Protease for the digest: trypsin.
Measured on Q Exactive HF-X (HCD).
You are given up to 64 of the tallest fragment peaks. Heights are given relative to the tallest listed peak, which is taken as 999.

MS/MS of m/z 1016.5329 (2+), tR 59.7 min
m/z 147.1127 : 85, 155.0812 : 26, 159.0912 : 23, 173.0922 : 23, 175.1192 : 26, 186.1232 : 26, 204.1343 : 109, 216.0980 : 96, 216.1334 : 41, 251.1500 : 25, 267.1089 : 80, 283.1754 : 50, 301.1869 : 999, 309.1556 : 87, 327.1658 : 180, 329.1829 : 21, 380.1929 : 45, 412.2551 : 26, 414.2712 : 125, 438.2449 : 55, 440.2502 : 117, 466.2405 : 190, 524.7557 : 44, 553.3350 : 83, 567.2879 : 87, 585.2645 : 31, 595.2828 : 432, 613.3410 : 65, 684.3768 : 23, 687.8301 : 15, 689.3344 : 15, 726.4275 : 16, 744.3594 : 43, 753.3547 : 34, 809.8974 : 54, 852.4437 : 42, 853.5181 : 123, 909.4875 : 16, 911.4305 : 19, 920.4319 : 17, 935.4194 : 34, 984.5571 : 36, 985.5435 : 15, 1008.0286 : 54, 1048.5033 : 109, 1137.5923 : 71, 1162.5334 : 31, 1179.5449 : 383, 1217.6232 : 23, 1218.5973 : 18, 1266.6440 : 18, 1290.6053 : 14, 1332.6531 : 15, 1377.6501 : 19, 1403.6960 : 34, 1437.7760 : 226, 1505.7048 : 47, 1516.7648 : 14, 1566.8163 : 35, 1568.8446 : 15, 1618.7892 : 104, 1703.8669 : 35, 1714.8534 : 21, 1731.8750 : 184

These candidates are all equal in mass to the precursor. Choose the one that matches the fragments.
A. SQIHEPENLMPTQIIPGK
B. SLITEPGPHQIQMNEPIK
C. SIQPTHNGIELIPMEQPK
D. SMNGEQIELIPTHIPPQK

The answer is A, SQIHEPENLMPTQIIPGK.

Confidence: 99%
Peak identities:
  147.1127 y1
  204.1343 y2
  301.1869 y3
  414.2712 y4
  853.5181 y8
  984.5571 y9
  1437.7760 y13
  1566.8163 y14
  1703.8669 y15
  852.4437 y15++
  216.0980 b2
  329.1829 b3
  466.2405 b4
  595.2828 b5
  935.4194 b8
  1048.5033 b9
  524.7557 b9++
  1179.5449 b10
  1377.6501 b12
  1505.7048 b13
  753.3547 b13++
  1618.7892 b14
  809.8974 b14++
  1731.8750 b15
  186.1232 y2-H2O
  283.1754 y3-H2O
  1714.8534 b15-NH3
  438.2449 a4
  567.2879 a5
  155.0812 internal PG
  251.1500 internal IH
  267.1089 internal HE
  309.1556 internal PTQ-H2O
  327.1658 internal PTQ
  380.1929 internal IHE
  440.2502 internal PTQI
  553.3350 internal PTQII